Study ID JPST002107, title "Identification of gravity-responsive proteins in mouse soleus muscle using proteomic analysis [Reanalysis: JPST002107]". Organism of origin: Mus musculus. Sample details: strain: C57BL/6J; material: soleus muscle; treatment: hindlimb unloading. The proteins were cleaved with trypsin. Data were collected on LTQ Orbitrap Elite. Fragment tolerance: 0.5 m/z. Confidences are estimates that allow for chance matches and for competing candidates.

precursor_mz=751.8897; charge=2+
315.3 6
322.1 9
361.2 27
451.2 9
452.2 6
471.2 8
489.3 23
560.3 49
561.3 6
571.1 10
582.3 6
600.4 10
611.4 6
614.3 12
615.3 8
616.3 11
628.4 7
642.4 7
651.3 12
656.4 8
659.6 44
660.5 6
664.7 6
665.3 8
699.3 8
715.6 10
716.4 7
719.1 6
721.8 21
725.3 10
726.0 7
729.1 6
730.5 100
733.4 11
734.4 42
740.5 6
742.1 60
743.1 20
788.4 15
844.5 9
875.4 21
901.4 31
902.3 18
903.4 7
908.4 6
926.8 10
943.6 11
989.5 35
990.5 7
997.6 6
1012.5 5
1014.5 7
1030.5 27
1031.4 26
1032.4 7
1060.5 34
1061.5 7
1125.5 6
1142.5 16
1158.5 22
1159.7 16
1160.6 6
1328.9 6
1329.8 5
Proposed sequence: ALSK(+43.01)ANSEVAQWR - 0.85; alternatively (+43.01)-ALSKANSEVAQWR - 0.05
Localization is not certain.
Calculated monoisotopic mass: 1501.7637 Da
Explained intensity: 38%
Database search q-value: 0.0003
Measured neutral mass: 1501.765 Da
Order not fixed by the main ion series: A1-L2, W12-R13
Peak annotations (first sequence): {"y4+": 560.3, "y11++": 659.6, "y8+": 989.5, "y9+": 1060.5, "y2+": 361.2, "y3+": 489.3, "y7+": 875.4, "b11+": 1142.5, "y6+": 788.4, "b9+": 943.6, "y10++": 616.3, "a6+": 600.4, "b8+": 844.5, "y3-H2O+": 471.2, "b10+": 1014.5, "b6+": 628.4, "y5-NH3+": 642.4, "y9+ isotope": 1061.5, "y8+ isotope": 990.5, "b10-NH3+": 997.6, "b11-NH3+": 1125.5, "b6-NH3+": 611.4, "y4+ isotope": 561.3}